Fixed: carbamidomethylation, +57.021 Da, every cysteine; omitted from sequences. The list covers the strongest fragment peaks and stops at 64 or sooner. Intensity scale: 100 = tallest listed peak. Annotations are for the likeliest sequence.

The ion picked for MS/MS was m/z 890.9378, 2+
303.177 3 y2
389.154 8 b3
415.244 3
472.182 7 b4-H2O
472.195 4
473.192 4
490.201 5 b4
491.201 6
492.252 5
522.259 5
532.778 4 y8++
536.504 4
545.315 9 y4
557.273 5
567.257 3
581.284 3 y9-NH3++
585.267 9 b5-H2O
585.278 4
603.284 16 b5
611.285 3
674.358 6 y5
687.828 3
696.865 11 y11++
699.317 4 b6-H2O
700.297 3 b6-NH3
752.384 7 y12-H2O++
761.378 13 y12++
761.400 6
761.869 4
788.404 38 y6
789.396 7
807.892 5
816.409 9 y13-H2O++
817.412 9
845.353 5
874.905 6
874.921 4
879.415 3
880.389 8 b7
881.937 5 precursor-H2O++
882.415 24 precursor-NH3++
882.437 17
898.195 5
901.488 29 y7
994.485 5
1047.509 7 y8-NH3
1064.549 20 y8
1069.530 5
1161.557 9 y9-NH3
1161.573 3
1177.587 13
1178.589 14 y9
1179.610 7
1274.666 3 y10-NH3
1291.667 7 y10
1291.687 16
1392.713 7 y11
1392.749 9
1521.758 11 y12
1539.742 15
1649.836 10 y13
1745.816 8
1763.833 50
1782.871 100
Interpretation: MQETLNYINENKQR (confident)
PTMs: none
Chemical formula: C74H121N23O26S
Theoretical neutral mass: 1779.8574 Da
Error: +2.1 ppm
Share of listed intensity explained: 47%
Backbone bonds with an ion: 11 of 13
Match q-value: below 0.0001
Order not fixed by the main ion series: N11-K12, Q13-R14

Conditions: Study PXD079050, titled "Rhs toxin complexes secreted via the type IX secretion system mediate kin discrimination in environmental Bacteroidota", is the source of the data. Derived from Chryseobacterium nematophagum. Sample conditions: material: culture supernatant (secreted proteins); time: overnight culture; extract: TCA precipitation. For digestion, trypsin was used. Data were collected on timsTOF HT.